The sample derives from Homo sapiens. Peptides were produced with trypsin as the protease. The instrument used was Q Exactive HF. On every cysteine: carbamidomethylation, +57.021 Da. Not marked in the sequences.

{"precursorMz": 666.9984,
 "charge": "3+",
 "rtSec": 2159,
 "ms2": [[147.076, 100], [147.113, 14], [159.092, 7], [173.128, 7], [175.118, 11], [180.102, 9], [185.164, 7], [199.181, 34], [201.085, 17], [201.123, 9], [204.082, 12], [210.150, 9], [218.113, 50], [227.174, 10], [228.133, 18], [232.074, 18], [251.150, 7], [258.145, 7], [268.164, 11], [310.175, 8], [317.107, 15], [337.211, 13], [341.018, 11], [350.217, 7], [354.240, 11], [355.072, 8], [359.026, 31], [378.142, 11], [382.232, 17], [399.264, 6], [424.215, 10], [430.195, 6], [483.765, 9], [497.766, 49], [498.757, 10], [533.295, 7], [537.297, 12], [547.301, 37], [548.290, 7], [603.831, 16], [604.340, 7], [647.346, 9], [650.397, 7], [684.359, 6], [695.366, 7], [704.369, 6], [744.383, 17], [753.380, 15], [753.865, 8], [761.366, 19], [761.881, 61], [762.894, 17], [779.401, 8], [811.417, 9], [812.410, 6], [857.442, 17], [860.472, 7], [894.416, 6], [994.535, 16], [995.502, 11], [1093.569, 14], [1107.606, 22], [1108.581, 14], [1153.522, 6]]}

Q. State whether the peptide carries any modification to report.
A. None to report.

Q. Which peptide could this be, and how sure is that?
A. KLQCVDLHVISNDVCAQ
Confidence: 99%

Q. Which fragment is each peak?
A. 147.076 -> y1; 173.128 -> int. IS-CO; 201.085 -> y2-NH3; 201.123 -> int. IS; 218.113 -> y2; 232.074 -> int. CA; 251.150 -> int. LH; 317.107 -> int. SND; 350.217 -> int. LHV; 378.142 -> y3; 497.766 -> b8²⁺; 547.301 -> b9²⁺; 603.831 -> b10²⁺; 647.346 -> b11²⁺; 695.366 -> b12-H2O²⁺; 704.369 -> b12²⁺; 744.383 -> b6; 753.380 -> b13-NH3²⁺; 761.881 -> b13²⁺; 811.417 -> b14²⁺; 857.442 -> b7; 1093.569 -> b9